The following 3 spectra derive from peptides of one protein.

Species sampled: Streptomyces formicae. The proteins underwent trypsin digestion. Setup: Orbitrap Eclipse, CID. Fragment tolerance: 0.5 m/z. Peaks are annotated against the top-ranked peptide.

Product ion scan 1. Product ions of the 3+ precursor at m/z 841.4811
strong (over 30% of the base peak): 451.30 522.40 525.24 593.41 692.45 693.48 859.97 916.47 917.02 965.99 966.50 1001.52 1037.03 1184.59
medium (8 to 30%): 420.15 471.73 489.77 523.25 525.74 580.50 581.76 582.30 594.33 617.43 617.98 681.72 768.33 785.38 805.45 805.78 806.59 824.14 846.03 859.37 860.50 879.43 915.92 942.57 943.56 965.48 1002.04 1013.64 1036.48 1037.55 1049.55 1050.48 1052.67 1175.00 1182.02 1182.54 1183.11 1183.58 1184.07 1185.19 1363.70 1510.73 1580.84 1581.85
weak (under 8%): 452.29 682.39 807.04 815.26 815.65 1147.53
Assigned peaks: y4 692.45, b15(2+) 916.47, b16(2+) 965.99, y3 593.41, b17(2+) 1001.52, y2 522.40, b18(2+) 1037.03, y4 iso1 693.48, y1 451.30, b8(2+) 525.24, b10(2+) 617.43, b14(2+) 859.37, y5 805.45, b9(2+) 581.76, y3 iso1 594.33, y6 942.57, b13 iso1 1581.85, b13 1580.84, b7(2+) 489.77, b8 1049.55, y7 1013.64, b11(2+) 681.72, b6 879.43, b8 iso1 1050.48, b1 420.15, y1 iso1 452.29
Proposed sequence: (tmtpro)-DMVTGAVALAEFAHIVAAK(tmtpro) (0.99)

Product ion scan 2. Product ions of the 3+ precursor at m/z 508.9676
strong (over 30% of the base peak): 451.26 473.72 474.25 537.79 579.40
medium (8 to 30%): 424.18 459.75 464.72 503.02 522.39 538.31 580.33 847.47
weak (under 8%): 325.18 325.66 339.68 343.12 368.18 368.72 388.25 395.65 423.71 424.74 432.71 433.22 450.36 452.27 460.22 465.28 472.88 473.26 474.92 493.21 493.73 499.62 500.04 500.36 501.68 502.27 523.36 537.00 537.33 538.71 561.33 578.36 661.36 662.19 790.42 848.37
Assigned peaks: b6(2+) 473.72, y1 451.26, b8(2+) 537.79, y3 579.40, y2 522.39, b6-18(2+) 464.72, b5 847.47, parent-18(3+) 503.02, y3 iso1 580.33, y1 iso1 452.27, b4 790.42, b3 661.36, y4(2+) 339.68, y5(2+) 368.18, y3-18 561.33, y2 iso1 523.36, b7(2+) 502.27, b5 iso1 848.37, b4(2+) 395.65, y6(2+) 432.71, b3 iso1 662.19
Proposed sequence: (tmtpro)-DLQEGVGAK(tmtpro) (0.99)

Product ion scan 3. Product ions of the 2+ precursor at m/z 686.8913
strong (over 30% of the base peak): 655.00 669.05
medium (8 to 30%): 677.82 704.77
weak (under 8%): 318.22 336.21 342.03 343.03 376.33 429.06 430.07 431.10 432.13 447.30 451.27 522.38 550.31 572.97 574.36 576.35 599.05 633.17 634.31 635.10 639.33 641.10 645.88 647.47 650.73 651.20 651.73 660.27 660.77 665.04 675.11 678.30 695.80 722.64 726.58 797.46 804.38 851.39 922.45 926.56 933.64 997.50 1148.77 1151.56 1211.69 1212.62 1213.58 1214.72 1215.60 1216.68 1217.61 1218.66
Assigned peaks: y3 669.05, b5 704.77, parent-18(2+) 677.82, b3 576.35, y1 451.27, y5 797.46, b4 647.47, y7 997.50
Proposed sequence: (tmtpro)-AAEAGM(ox)AK(tmtpro) (0.99)

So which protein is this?
Fructose-bisphosphate aldolase (KY5_4254, A0A291QCC4).

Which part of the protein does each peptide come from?
DMVTGAVALAEFAHIVAAK (67-85), DLQEGVGAK (229-237), AAEAGMAK (319-326).

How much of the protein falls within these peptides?
10%, that is 36 of 343 residues.